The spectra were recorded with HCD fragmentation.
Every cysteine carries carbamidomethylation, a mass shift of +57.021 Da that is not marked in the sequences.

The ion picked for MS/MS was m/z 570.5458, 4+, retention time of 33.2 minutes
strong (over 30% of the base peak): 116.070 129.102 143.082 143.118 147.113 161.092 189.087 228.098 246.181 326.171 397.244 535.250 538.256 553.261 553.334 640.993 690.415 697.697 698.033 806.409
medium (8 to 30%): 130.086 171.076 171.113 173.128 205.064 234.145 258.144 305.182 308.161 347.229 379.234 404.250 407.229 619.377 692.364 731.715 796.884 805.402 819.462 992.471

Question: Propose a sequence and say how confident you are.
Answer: STGLSLKKEEEEEEASKVASK
Chance of being right: 0.99

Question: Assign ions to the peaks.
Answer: 129.102 (y1-H2O); 130.086 (y1-NH3); 147.113 (y1); 161.092 (a2); 171.076 (b2-H2O); 189.087 (b2); 228.098 (b3-H2O); 234.145 (y2); 258.144 (int GLS); 305.182 (y3); 404.250 (y4); 619.377 (y6); 640.993 (y17(3+)); 690.415 (y7); 697.697 (y19(3+)); 698.033 (y19(3+) M+1); 796.884 (y14(2+)); 819.462 (y8)

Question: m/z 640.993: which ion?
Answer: You are looking at y17(3+) at m/z 640.993, which corresponds to the last 17 residues (SLKKEEEEEEASKVASK), charge 3+.

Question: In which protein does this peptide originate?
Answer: Alpha-internexin (INA, Q16352), residues 441 to 461.

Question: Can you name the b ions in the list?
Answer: b2.